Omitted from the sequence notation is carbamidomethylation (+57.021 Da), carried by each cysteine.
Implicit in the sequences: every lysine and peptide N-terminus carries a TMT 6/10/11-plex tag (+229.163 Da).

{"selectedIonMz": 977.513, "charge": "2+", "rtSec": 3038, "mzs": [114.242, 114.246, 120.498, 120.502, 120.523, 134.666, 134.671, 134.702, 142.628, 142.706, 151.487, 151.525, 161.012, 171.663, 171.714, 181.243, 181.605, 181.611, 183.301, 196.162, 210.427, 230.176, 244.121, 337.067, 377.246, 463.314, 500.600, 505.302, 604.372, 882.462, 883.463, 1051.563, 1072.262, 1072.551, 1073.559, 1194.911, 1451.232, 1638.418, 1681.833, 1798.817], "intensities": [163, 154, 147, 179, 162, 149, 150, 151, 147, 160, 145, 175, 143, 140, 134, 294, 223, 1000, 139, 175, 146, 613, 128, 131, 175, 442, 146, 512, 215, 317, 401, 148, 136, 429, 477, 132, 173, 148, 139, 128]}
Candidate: FQVYDPAYYDSK - toss-up
Assignments: {"463.31": "y2", "1072.55": "y7", "377.25": "b1", "505.30": "b2", "604.37": "b3", "882.46": "b5", "1073.56": "y7 M+1"}

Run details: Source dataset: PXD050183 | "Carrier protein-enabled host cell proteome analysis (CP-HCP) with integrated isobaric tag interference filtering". This one is from Escherichia coli. Proteins were subjected to digestion with trypsin. Fragmentation: HCD; instrument: Orbitrap Fusion.